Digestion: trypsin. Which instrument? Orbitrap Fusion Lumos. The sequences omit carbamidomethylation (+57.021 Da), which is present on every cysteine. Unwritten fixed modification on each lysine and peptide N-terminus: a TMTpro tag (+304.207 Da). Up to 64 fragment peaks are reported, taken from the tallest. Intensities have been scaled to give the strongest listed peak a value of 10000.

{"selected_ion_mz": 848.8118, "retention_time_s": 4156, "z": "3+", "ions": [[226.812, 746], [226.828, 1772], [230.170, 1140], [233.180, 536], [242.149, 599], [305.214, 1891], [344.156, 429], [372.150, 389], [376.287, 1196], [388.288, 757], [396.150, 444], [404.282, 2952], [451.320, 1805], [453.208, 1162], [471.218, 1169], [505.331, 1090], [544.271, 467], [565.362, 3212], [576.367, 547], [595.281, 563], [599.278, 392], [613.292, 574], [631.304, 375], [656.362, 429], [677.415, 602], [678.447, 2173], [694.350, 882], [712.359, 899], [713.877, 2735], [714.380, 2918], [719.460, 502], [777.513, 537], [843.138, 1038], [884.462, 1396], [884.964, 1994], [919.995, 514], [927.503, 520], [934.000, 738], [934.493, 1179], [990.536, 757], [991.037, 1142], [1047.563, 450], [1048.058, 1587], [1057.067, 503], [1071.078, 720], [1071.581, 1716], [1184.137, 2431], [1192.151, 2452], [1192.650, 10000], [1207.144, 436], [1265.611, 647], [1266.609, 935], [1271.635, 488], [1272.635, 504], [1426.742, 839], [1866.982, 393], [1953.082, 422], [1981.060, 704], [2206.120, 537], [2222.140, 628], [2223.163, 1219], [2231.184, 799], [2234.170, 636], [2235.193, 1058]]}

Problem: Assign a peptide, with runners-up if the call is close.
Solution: VTATYSLRDDGGLNVINK
Probability correct: 99%
Close rivals: none

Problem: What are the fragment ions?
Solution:
y1 451.320
y2 565.362
y3 678.447
y4 777.513
y17++ 1071.078
b1 404.282
b2 505.331
b3 576.367
b4 677.415
b6 927.503
b9++ 656.362
b10 1426.742
b10++ 713.877
b14++ 884.462
b15 1866.982
b15++ 934.000
b16++ 990.536
b17++ 1047.563
a1 376.287
precursor-NH3+++ 843.138
intact tag 305.214
b10++ isotope 714.380
b14++ isotope 884.964
b15++ isotope 934.493
b16++ isotope 991.037
y17++ isotope 1071.581

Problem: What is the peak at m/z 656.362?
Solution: The peak at m/z 656.362 comes from b9++, that is, the first 9 residues (VTATYSLRD), charge 2+.

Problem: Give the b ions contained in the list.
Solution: b1, b2, b3, b4, b6, b9, b10, b14, b15, b16 and b17.

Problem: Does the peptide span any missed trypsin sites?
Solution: Yes; the enzyme missed 1, after R8.

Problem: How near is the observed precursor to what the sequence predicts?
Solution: Using the theoretical m/z of 848.8141, one obtains an error of -2.7 ppm.